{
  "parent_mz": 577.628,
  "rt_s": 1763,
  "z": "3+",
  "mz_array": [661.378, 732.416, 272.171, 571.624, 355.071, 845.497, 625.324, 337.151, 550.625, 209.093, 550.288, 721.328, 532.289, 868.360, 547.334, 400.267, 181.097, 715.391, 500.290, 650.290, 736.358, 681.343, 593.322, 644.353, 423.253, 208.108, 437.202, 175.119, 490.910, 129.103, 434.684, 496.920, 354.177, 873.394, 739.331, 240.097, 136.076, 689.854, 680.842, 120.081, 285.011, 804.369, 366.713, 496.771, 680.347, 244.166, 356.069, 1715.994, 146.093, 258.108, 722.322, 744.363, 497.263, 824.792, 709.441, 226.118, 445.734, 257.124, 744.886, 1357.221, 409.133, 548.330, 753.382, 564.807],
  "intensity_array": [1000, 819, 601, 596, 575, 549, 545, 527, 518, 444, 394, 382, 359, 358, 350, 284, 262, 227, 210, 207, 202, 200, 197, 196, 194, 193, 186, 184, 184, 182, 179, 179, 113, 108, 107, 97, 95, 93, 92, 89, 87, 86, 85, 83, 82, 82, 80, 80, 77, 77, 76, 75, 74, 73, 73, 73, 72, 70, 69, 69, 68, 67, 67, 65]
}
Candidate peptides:
- QPQQGEAM[+15.9949]LANFKPR - near certain
Modifications: oxidation on M8
Chemical formula: C74H119N23O23S
Explained intensity: 67%
Bonds covered: 12 of 14
From protein: Gigaxonin (GAN, Q9H2C0)
Location: 255-269
Taxon: Homo sapiens
Neutral mass: 1729.862 Da
Interpreted peaks:
ion	m/z
y1	175.12
y2	272.17
y3	400.27
y4	547.33
y5	661.38
y6	732.42
y6^2	366.71
y7	845.50
y7^2	423.25
y8^2	496.77
y9^2	532.29
y11^2	625.32
y13^2	753.38
b2	226.12
b3	354.18
b7	739.33
y5-NH3	644.35
y6-NH3	715.39
y9-CH4SO^2	500.29
y11-CH4SO^2	593.32
y12-H2O^2	680.35
y12-NH3^2	680.84
b2-H2O	208.11
b2-NH3	209.09
b3-NH3	337.15
b6-H2O	650.29
b7-H2O	721.33
b8-H2O	868.36
p-H2O^3	571.62
int(GEA-H2O)	240.10
int(QQ)	257.12
int(GEA)	258.11
imm F	120.08

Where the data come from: The specimen is from Homo sapiens. Fragmentation by HCD.